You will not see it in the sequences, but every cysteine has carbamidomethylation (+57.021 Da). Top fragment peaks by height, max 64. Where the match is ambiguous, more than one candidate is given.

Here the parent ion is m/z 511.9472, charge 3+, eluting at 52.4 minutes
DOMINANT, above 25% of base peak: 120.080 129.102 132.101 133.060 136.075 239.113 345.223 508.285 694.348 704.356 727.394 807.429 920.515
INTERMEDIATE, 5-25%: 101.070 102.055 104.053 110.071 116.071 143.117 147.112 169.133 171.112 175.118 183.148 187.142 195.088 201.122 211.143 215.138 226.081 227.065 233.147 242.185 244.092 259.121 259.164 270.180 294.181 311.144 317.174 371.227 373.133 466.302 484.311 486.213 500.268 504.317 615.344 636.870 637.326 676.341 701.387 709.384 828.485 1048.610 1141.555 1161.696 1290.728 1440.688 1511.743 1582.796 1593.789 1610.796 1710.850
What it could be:
1) DQELKLIGEYGLR (confidence 99%)
Formula: C68H112N18O22; Calculated monoisotopic mass: 1532.8199 Da; Precursor error: -0.1 ppm; Backbone bonds with an ion: 10 of 12; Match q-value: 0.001; Protein: Small ribosomal subunit protein uS4 (Rps9, Q6ZWN5); Location: 26-38; Organism: Mus musculus; Stretches of unproven order: D1-Q2, G11-L12
Annotation:
- 101.070: immonium Q
- 102.055: immonium E
- 136.075: immonium Y
- 143.117: internal-IG-CO
- 171.112: internal-IG
- 175.118: y1+
- 226.081: b2-H2O+
- 227.065: b2-NH3+
- 242.185: internal-LK
- 244.092: b2+
- 345.223: y3+
- 371.227: internal-ELK
- 373.133: b3+
- 484.311: internal-ELKL
- 486.213: b4+
- 508.285: y4+
- 636.870: y11-H2O++
- 637.326: y5+
- 676.341: y6-H2O+
- 694.348: y6+
- 701.387: y12-NH3++
- 709.384: b6-H2O+
- 727.394: b6+
- 807.429: y7+
- 920.515: y8+
- 1048.610: y9+
- 1161.696: y10+
- 1290.728: y11+

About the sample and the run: Sampled organism(s): Mus musculus. Take into account that no protease digestion was applied to these peptides. Source instrument: Q Exactive.